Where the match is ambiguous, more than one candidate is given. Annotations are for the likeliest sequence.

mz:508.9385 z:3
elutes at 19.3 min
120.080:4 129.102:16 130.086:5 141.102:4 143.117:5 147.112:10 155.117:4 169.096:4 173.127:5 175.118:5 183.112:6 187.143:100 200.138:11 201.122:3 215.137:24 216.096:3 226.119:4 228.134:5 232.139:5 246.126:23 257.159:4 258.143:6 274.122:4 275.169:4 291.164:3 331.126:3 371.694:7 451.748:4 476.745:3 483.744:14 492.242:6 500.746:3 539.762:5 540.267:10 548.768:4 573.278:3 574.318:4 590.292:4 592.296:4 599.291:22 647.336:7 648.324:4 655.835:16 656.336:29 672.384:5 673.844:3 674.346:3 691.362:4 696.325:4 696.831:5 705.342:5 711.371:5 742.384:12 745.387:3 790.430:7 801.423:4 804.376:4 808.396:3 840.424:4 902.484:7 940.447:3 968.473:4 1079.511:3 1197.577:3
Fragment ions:
- 147.112: y1
- 275.169: y2
- 574.318: y5
- 711.371: y6
- 840.424: y7
- 968.473: y8
- 548.768: y9²⁺
- 1197.577: y10
- 599.291: y10²⁺
- 655.835: y11²⁺
- 215.137: b2
- 129.102: y1-H2O
- 130.086: y1-NH3
- 257.159: y2-H2O
- 258.143: y2-NH3
- 1079.511: y9-NH3
- 539.762: y9-H2O²⁺
- 590.292: y10-H2O²⁺
- 187.143: a2
Interpretation: TIITQQEHAVEQK
Assignment confidence: 0.99
Modifications: none
Monoisotopic mass: 1523.7944 Da
Precursor error: -0.5 ppm
Intensity explained: 48%
Protein's organism: Caenorhabditis elegans
Measured neutral mass: 1523.794 Da
Order taken from the database: T1-I2, A9-E11

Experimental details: This one is from Caenorhabditis elegans. Recorded for this sample: material: embryos; treatment: heat stress (26 °C); extract: GFP-Trap immunoprecipitation. Digestion protease: trypsin. MS/MS on Orbitrap Exploris 480, fragmentation by HCD.